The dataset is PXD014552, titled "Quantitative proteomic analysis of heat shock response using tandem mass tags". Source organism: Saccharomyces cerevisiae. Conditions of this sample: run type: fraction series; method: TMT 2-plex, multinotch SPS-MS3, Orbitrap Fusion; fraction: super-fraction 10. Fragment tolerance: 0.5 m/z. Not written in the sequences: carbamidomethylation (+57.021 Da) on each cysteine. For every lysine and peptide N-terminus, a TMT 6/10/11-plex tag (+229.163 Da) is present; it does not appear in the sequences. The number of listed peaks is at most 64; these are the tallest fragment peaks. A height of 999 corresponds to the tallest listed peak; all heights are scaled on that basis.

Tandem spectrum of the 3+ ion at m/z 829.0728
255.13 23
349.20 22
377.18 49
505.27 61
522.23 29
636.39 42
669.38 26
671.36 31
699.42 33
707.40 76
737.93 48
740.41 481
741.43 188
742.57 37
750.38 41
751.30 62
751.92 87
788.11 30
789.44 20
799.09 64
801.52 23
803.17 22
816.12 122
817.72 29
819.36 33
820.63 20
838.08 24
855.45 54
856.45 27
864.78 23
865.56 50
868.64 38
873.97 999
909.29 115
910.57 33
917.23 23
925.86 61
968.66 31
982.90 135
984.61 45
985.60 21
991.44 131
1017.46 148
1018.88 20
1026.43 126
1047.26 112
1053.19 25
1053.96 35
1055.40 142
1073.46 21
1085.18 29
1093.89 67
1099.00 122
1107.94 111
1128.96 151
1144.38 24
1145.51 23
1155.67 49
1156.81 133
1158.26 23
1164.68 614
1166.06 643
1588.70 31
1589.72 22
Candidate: FQMNCYAKEDAFSYPR [0.99]
Calculated mass: 2484.1972 Da
Mass error: -0.2 ppm
Cleavages seen: 14 of 15
Organism: Saccharomyces cerevisiae
Neutral mass: 2484.197 Da
Peak annotations:
* 255.13 = y2-NH3+
* 349.20 = a1+
* 377.18 = b1+
* 522.23 = y4+
* 636.39 = b3+
* 669.38 = y5+
* 671.36 = y9++
* 740.41 = y6+
* 741.43 = y6+ isotope
* 750.38 = b4+
* 816.12 = b9++
* 855.45 = y7+
* 856.45 = y7+ isotope
* 868.64 = y12++
* 909.29 = b11++
* 910.57 = b5+
* 982.90 = b12++
* 984.61 = y8+
* 985.60 = y8+ isotope
* 991.44 = y14++
* 1017.46 = b13-H2O++ or b13-NH3++
* 1026.43 = b13++
* 1055.40 = b6-H2O+ or y15++
* 1073.46 = b6+
* 1099.00 = b14-NH3++ or b14-H2O++
* 1107.94 = b14++
* 1144.38 = b7+